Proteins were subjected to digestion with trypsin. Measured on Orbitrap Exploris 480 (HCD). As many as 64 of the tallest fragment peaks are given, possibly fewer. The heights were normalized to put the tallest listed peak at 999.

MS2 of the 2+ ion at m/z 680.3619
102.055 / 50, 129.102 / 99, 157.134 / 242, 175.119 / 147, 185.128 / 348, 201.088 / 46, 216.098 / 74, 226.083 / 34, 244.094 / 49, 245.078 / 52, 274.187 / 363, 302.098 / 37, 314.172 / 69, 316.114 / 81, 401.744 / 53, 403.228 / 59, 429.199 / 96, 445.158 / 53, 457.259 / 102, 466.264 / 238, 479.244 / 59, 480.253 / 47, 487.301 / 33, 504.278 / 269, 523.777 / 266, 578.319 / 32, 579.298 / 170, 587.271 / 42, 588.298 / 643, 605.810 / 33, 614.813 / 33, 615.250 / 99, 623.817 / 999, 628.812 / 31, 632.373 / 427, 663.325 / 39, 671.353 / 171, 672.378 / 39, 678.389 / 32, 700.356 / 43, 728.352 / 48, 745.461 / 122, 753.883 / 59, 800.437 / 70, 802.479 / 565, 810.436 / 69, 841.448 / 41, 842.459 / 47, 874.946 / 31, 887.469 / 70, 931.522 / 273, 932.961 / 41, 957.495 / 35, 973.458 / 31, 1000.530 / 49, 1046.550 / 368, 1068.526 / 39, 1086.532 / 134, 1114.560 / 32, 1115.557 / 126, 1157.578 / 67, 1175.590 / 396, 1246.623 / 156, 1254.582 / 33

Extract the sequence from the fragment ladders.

The precursor ion at m/z 680.3619 carries charge 2+, so its neutral mass is 1358.709 Da.

Beginning at water plus a proton (19.018), read the y ions from the C-terminus:
y1 175.119: +156.101 = R
y2 274.187: +99.068 = V
y3 403.228: +129.041 = E
y4 504.278: +101.050 = T
y5 632.373: +128.095 = K
y6 745.461: +113.088 = L/I
y7 802.479: +57.018 = G
y8 931.522: +129.043 = E
y9 1046.550: +115.028 = D
y10 1175.590: +129.040 = E
y11 1246.623: +71.033 = A
The whole peptide (MH+) lies 113.09 above the last y ion, matching L/I

b ions read from the N-terminal end; the starting point is a proton (1.007):
b2 185.128: +184.121 = a gap, perhaps A + L/I
b3 314.172: +129.044 = E
b4 429.199: +115.027 = D
b? 728.352: +299.153 = a gap, perhaps L/I + W
b? 957.495: +229.143 = a gap, perhaps K + T
b? 1086.532: +129.037 = E
(MH+ - H2O) less the final b ion: 255.17 = a gap, perhaps R + V

The spectrum matches IAEDEGIKTEVR, whose calculated mass is 1358.704 Da. These steps cannot tell L from I.

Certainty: very strong, 99%
Peak annotations: 102.055 [Imm-E] | 157.134 [a2] | 175.119 [y1] | 185.128 [b2] | 201.088 [internal AE] | 245.078 [internal ED] | 274.187 [y2] | 302.098 [internal DEG] | 314.172 [b3] | 316.114 [internal AED] | 401.744 [y7²⁺] | 403.228 [y3] | 429.199 [b4] | 445.158 [internal AEDE] | 457.259 [y8-H2O²⁺] | 466.264 [y8²⁺] | 479.244 [b9²⁺] | 504.278 [y4] | 523.777 [y9²⁺] | 579.298 [y10-H2O²⁺] | 588.298 [y10²⁺] | 614.813 [y11-H2O²⁺] | 623.817 [y11²⁺] | 632.373 [y5] | 671.353 [prec-H2O²⁺] | 700.356 [a7] | 728.352 [b7] | 745.461 [y6] | 802.479 [y7] | 931.522 [y8] | 957.495 [b9] | 1046.550 [y9] | 1068.526 [b10-H2O] | 1086.532 [b10] | 1157.578 [y10-H2O] | 1175.590 [y10] | 1246.623 [y11]